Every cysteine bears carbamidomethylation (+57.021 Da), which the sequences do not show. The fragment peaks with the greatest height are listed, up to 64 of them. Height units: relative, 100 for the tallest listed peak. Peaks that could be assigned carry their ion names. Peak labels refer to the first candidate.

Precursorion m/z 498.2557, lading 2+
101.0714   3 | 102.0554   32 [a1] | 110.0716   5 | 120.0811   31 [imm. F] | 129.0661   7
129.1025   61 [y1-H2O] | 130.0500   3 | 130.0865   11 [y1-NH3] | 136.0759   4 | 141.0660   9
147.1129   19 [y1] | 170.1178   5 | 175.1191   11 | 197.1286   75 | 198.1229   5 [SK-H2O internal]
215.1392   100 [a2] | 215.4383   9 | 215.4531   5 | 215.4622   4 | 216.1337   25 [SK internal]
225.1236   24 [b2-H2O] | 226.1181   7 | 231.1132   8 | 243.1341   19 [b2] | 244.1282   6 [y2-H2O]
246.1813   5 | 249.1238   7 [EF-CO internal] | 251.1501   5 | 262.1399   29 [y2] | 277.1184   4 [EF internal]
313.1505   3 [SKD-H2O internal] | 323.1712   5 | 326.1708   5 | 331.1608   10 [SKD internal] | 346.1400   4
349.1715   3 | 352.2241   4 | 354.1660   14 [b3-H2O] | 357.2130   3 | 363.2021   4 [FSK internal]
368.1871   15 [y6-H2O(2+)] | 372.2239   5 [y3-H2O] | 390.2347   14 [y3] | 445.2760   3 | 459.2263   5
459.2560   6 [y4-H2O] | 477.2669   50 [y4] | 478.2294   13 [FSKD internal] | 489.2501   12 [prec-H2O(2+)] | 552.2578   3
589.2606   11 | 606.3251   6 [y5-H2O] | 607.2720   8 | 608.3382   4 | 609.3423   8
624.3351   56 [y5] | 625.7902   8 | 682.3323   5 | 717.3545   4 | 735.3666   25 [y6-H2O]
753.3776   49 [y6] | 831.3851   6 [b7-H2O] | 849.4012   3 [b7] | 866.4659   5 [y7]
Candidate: ELEFSKDK
Probability correct: 99%
Calculated mass: 994.4971 Da | Backbone bonds with an ion: 7 of 7 | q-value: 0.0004 | Protein: ATP-dependent zinc metalloprotease YME1L1 (YME1L1, Q96TA2) | Organism: Homo sapiens | Observed mass: 994.497 Da | Order taken from the database: none

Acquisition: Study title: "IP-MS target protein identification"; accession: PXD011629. Antibody cross-linked to CNBr-activated Sepharose 4B, pull-down from membrane or nuclear extracts; target band excised from Coomassie-stained SDS-PAGE, in-gel digested; LC-MS/MS on Q Exactive or LTQ Orbitrap Velos. Conditions of this sample: material: SDS-PAGE gel band of immunoprecipitate; treatment: immunoprecipitation with monoclonal antibody; extract: antibody pull-down, in-gel digest. Enzyme: trypsin. The technique used to fragment the peptides was HCD.